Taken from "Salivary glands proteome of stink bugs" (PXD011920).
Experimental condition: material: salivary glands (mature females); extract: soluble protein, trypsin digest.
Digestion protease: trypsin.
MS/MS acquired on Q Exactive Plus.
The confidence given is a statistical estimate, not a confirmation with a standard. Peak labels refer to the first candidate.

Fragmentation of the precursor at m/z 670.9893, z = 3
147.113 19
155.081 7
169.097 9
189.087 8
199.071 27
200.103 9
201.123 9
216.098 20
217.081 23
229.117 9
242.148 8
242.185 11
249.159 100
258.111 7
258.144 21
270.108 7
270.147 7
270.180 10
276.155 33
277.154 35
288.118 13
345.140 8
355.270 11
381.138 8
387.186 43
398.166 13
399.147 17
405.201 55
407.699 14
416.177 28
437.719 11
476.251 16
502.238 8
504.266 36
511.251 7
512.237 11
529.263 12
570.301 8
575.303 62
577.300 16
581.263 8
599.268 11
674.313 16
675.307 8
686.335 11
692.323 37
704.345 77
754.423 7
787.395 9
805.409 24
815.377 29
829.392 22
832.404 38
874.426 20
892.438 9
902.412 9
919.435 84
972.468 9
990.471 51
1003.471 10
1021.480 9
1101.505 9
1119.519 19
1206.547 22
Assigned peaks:
| m/z | ion |
|---|---|
| 147.113 | y(1) |
| 189.087 | internal TD-CO |
| 199.071 | internal TD-H2O |
| 200.103 | internal QA |
| 201.123 | internal LS |
| 216.098 | internal SQ |
| 217.081 | internal TD |
| 229.117 | internal DL |
| 242.148 | internal IQ |
| 249.159 | a(2) |
| 258.144 | y(2)-H2O |
| 270.108 | internal ATD-H2O |
| 276.155 | y(2) |
| 277.154 | b(2) |
| 288.118 | internal ATD |
| 345.140 | internal SQE |
| 387.186 | y(3)-H2O |
| 405.201 | y(3) |
| 407.699 | y(7)-H2O²⁺ |
| 416.177 | internal QATD |
| 476.251 | b(4) |
| 504.266 | y(4) |
| 575.303 | y(5) |
| 577.300 | b(5) |
| 674.313 | b(6)-H2O |
| 686.335 | y(6)-H2O |
| 692.323 | b(6) |
| 704.345 | y(6) |
| 787.395 | b(7)-H2O |
| 805.409 | b(7) |
| 815.377 | y(7)-NH3 |
| 832.404 | y(7) |
| 874.426 | b(8)-H2O |
| 892.438 | b(8) |
| 902.412 | y(8)-NH3 |
| 919.435 | y(8) |
| 972.468 | y(9)-H2O |
| 990.471 | y(9) |
| 1003.471 | b(9)-H2O |
| 1021.480 | b(9) |
| 1101.505 | y(10)-H2O |
| 1119.519 | y(10) |
| 1206.547 | y(11) |
ID: YIQATDLSEASQEAVEEK
Reliability: 99%
Not ruled out: none
Error: +1.6 ppm; Share of listed intensity explained: 84%; Backbone bonds with an ion: 15 of 17; Neutral mass: 2009.946 Da